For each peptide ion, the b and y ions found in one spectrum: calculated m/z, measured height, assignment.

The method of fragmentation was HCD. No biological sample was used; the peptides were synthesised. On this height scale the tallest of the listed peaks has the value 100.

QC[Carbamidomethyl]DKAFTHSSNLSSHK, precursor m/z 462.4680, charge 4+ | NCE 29
147.113	20	y1
229.622	7	y4^2
284.172	14	y2
286.164	6	y5^2
371.204	25	y3
426.184	5	b11^3
426.189	5	b7^2
458.236	100	y4
498.746	13	y9^2
549.270	9	y10^2
567.586	11	b15^3
571.320	9	y5
573.602	8	y15^3
622.805	8	y11^2
638.772	14	b11^2
658.323	5	y12^2
685.363	11	y6
859.427	10	y8

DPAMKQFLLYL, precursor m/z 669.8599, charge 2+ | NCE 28
132.102	19	y1
213.087	5	b2
284.124	18	b3
295.165	100	y2
408.249	4	y3
409.697	7	b7^2
415.165	6	b4
466.239	20	b8^2
522.781	20	b9^2
543.260	4	b5
604.313	10	b10^2
671.318	6	b6
818.387	15	b7
924.555	8	y7
931.471	40	b8
1044.555	77	b9
1207.618	4	b10

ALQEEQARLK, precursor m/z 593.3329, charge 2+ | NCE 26
147.113	11	y1
185.128	25	b2
260.197	10	y2
313.187	20	b3
416.298	12	y3
437.243	2	y7^2
442.230	11	b4
463.738	8	b8^2
487.335	16	y4
501.272	100	y8^2
557.814	40	y9^2
571.272	6	b5
615.394	28	y5
699.331	3	b6
744.436	42	y6
770.368	2	b7
873.479	74	y7
926.469	14	b8
1001.537	52	y8
1039.553	15	b9

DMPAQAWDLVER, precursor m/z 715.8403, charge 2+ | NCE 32
175.119	21	y1
247.075	16	b2
304.162	15	y2
344.127	9	b3
403.230	13	y3
415.165	3	b4
508.762	4	y8^2
516.314	38	y4
543.223	2	b5
592.807	98	y10^2
614.260	4	b6
631.341	37	y5
658.327	1	y11^2
817.420	82	y6
888.457	100	y7
1016.516	60	y8
1087.553	54	y9
1184.606	56	y10

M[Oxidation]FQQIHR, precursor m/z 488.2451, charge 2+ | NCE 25
175.119	58	y1
295.111	30	b2
312.178	76	y2
341.193	10	y5^2
414.727	14	y6^2
423.170	36	b3
425.262	42	y3
551.228	24	b4
553.320	76	y4
664.312	24	b5
681.379	100	y5
801.371	29	b6
828.448	24	y6

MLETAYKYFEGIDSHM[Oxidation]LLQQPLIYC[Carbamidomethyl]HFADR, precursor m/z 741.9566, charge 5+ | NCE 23
175.119	12	y1
245.132	100	b2
374.174	23	b3
431.213	18	y10^3
475.222	5	b4
484.706	7	y7^2
508.251	6	y4
541.248	6	y8^2
546.259	7	b5
574.278	3	b9^2
597.790	4	y9^2
638.800	4	b10^2
644.955	4	b16^3
645.310	11	y5
646.316	79	y10^2
686.673	5	y16^3
710.346	13	y11^2
715.684	13	y17^3
720.344	10	b18^3
754.026	8	y18^3
774.375	13	y12^2
781.366	4	b13^2
805.717	10	b20^3
810.728	22	y20^3
830.917	5	y13^2
837.417	5	b7
853.742	16	y21^3
902.765	5	y22^3
968.404	12	y7
1000.481	9	b8
1080.013	6	b18^2
1081.488	11	y8
1291.625	4	y10